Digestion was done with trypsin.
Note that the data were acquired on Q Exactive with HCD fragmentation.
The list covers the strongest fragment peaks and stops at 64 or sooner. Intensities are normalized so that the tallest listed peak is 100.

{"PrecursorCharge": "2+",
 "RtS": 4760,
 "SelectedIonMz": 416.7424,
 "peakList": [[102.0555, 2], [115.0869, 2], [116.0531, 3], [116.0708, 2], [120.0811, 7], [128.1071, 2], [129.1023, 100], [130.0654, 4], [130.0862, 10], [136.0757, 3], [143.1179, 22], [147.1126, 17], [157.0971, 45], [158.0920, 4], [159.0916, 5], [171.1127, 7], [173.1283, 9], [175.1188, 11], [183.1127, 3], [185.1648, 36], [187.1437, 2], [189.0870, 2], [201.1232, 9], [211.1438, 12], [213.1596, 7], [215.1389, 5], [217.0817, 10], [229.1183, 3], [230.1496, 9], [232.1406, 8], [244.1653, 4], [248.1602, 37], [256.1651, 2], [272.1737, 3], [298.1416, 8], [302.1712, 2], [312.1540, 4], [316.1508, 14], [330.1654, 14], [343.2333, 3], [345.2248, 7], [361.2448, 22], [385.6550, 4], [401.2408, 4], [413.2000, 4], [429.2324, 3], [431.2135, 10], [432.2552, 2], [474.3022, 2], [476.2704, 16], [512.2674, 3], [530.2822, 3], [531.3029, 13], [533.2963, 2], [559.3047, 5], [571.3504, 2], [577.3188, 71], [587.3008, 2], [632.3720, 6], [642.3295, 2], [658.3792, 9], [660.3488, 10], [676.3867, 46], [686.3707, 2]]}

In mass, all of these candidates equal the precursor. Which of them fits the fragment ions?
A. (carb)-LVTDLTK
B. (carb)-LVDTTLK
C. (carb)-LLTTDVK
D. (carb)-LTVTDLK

Best fit: A

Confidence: 90%
Fragment ions: 147.1126 y1, 248.1602 y2, 361.2448 y3, 476.2704 y4, 577.3188 y5, 676.3867 y6, 157.0971 b1, 256.1651 b2, 686.3707 b6, 130.0862 y1-17, 230.1496 y2-18, 343.2333 y3-18, 559.3047 y5-18, 658.3792 y6-18, 129.1023 a1, 173.1283 internal VT-28, 183.1127 internal VT-18, 187.1437 internal LT-28, 189.0870 internal TD-28, 201.1232 internal VT, 215.1389 internal LT, 217.0817 internal TD, 229.1183 internal DL, 298.1416 internal VTD-18, 312.1540 internal TDL-18, 316.1508 internal VTD, 330.1654 internal TDL, 429.2324 internal VTDL, 431.2135 internal TDLT